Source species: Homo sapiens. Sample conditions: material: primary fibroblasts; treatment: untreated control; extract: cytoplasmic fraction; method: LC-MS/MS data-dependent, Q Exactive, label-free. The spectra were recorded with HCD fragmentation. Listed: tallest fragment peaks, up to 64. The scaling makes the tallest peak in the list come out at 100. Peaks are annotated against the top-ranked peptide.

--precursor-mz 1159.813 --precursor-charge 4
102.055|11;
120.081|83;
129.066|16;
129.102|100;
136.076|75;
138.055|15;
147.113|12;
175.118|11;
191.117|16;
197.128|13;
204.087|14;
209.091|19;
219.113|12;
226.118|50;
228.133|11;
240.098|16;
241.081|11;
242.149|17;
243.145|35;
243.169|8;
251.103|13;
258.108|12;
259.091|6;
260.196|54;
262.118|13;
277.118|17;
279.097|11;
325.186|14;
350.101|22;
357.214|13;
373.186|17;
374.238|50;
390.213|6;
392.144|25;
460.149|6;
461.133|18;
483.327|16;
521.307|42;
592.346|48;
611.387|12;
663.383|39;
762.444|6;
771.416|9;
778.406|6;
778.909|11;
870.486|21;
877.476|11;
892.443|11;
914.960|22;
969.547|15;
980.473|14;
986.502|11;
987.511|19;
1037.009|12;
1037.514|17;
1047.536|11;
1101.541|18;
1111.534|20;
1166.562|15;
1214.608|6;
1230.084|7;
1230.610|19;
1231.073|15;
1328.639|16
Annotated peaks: 102.055 -> E immonium | 120.081 -> F immonium | 136.076 -> Y immonium | 191.117 -> int. AF-CO | 219.113 -> int. AF | 228.133 -> int. VQ | 240.098 -> int. EQ-H2O | 241.081 -> int. EE-H2O | 242.149 -> int. LQ | 243.145 -> int. NK | 243.169 -> y2-NH3 | 251.103 -> int. DY-CO | 258.108 -> int. EQ | 259.091 -> int. EE | 260.196 -> y2 | 262.118 -> int. FN | 277.118 -> int. FE | 279.097 -> int. DY | 350.101 -> int. SM[Oxidation]D | 357.214 -> y3-NH3 | 374.238 -> y3 | 390.213 -> int. FNK | 392.144 -> int. FED | 483.327 -> b4 | 521.307 -> y4 | 592.346 -> y5 | 611.387 -> b5 | 663.383 -> y6 | 762.444 -> y7 | 771.416 -> b6 | 778.406 -> b13++ | 778.909 -> b13++ 13C | 870.486 -> b7 | 877.476 -> y8 | 914.960 -> b16++ | 969.547 -> b8 | 980.473 -> b17++ | 1037.009 -> b18++ | 1037.514 -> b18++ 13C | 1101.541 -> b19++ | 1111.534 -> y10 | 1230.084 -> b21++ | 1328.639 -> b11
Candidate: KLQIQC[Carbamidomethyl]VVEDDKVGTDMLEEQITAFEDYVQSM[Oxidation]DVAAFNKI
Confidence in the match: 0.99
Molecular formula: C201H319N49O70S3 | Calculated mass: 4635.2070 Da | Cleavages seen: 20 of 39 | Protein match: Elongation factor 1-beta (EEF1B2, P24534) | Position in protein: 186-225 | Species: Homo sapiens | Measured neutral mass: 4635.223 Da